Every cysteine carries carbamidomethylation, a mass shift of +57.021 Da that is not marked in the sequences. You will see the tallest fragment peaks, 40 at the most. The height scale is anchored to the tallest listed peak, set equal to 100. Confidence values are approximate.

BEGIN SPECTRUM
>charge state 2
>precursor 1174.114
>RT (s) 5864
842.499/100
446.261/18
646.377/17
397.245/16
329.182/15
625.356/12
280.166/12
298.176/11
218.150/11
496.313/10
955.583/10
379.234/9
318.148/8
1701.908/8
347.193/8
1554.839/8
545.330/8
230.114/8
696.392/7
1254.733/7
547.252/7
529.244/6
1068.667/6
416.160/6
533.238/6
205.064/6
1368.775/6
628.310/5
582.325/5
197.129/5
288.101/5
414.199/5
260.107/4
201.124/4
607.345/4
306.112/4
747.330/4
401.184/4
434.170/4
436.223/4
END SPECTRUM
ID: IGM[Oxidation]TQVFGENGELIPVTVVEAK, probability 99%
Mods: oxidation on M3
Cleavages seen: 14 of 21
Order not fixed by the main ion series: I1-M3, T4-Q5, G8-E9, G11-E12, P15-V16, A21-K22
Peak labels: 197.129 is int(PV), 201.124 is y2-NH3, 205.064 is int(GM[Oxidation]), 218.150 is y2, 230.114 is int(TQ), 280.166 is int(PVT-H2O), 288.101 is int(GM[Oxidation]T-H2O), 298.176 is int(PVT), 306.112 is int(GM[Oxidation]T), 318.148 is b3, 329.182 is y3-H2O, 347.193 is y3, 397.245 is int(PVTV), 401.184 is b4-H2O, 414.199 is int(NGEL), 434.170 is int(GM[Oxidation]TQ), 446.261 is y4, 496.313 is int(PVTVV), 529.244 is b5-H2O, 545.330 is y5, 547.252 is b5, 582.325 is b6-CH4SO, 625.356 is int(PVTVVE), 628.310 is b6-H2O, 646.377 is y6, 842.499 is y8, 955.583 is y9, 1068.667 is y10, 1254.733 is y12, 1368.775 is y13, 1554.839 is y15, 1701.908 is y16

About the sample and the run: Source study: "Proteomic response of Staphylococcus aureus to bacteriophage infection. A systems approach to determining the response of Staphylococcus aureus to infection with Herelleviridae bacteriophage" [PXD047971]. The sample originates from Staphylococcus aureus. The sample: strain: SA191REV (sequence type 239); material: cells; medium: LB. The digesting enzyme was trypsin. Spectra were acquired on Q Exactive HF.